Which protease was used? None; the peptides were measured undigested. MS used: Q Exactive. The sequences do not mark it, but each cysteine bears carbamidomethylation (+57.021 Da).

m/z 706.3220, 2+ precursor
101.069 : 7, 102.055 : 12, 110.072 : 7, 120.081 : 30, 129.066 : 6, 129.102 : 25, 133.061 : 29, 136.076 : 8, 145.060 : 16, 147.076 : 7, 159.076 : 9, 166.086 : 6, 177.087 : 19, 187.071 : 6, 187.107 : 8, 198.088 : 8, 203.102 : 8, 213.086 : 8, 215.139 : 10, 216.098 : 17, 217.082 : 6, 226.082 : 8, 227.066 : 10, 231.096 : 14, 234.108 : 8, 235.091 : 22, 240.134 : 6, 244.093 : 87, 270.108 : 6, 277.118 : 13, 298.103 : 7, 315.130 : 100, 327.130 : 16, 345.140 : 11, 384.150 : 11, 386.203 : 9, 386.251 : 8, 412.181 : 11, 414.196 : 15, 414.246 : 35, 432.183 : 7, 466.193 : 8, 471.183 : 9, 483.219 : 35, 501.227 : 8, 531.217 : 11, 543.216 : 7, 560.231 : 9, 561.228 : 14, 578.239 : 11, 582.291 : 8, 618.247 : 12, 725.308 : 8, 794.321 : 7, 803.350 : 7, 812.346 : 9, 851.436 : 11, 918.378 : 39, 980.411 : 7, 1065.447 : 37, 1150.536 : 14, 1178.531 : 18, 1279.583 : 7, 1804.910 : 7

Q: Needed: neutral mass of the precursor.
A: M = (m/z − 1.00728) × 2 = 1410.629 Da.

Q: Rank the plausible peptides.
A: DQAVSVSFGGTEGSA
Estimated confidence: 99%

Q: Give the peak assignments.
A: 102.055 -> imm. E; 120.081 -> imm. F; 145.060 -> int(GS); 159.076 -> y2-H2O; 177.087 -> y2; 187.071 -> int(EG); 187.107 -> int(VS); 203.102 -> int(TE-CO); 213.086 -> int(TE-H2O); 216.098 -> a2; 226.082 -> b2-H2O; 227.066 -> b2-NH3; 231.096 -> int(TE); 234.108 -> y3; 244.093 -> b2; 298.103 -> b3-NH3; 315.130 -> b3; 345.140 -> y4-H2O; 386.203 -> a4; 414.196 -> b4; 483.219 -> b5-H2O; 501.227 -> b5; 560.231 -> y7-H2O; 578.239 -> y7; 582.291 -> b6-H2O; 725.308 -> y8; 812.346 -> y9; 1150.536 -> y13-H2O; 1178.531 -> b12; 1279.583 -> y14-NH3